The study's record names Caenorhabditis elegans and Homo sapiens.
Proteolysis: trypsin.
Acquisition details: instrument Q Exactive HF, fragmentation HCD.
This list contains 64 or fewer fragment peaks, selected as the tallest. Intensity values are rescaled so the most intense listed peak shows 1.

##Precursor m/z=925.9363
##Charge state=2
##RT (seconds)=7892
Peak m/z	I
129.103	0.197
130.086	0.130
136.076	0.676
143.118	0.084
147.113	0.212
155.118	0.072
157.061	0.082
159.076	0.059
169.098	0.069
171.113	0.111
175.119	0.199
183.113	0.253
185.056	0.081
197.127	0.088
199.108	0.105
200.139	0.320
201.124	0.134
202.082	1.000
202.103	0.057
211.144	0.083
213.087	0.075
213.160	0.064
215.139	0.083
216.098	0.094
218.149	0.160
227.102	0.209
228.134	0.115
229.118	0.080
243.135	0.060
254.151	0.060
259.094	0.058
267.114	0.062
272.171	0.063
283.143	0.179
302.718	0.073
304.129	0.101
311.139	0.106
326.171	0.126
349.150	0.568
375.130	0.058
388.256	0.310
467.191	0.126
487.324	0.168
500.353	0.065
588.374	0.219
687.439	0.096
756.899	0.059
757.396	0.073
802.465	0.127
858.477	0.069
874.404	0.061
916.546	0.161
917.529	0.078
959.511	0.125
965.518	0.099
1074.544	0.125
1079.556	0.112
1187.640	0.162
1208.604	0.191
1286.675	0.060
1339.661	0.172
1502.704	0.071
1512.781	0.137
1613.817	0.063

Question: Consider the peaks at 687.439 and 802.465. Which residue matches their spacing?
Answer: Observed 115.026, residue mass 115.027, matched to aspartate (D).

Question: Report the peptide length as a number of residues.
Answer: Residue count: 16.

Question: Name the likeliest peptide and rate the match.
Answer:
1. SNFYMENYDVTVGLAK: 99%

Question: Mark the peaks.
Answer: 129.103: y1-H2O | 130.086: y1-NH3 | 136.076: immonium Y | 143.118: GL-CO internal | 147.113: y1 | 171.113: GL internal | 185.056: b2-NH3 | 200.139: y2-H2O | 201.124: y2-NH3 | 202.082: b2 | 218.149: y2 | 283.143: FY-CO internal | 311.139: FY internal | 349.150: b3 | 375.130: MEN internal | 388.256: y4 | 487.324: y5 | 588.374: y6 | 687.439: y7 | 802.465: y8 | 965.518: y9 | 1079.556: y10 | 1208.604: y11 | 1339.661: y12 | 1502.704: y13

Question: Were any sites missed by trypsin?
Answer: None.

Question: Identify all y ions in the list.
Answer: y1, y2, y4, y5, y6, y7, y8, y9, y10, y11, y12 and y13.

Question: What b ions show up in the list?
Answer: b2 and b3.

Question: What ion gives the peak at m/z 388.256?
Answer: The ion observed at m/z 388.256 is y4. It represents the last 4 residues (GLAK), charge 1+.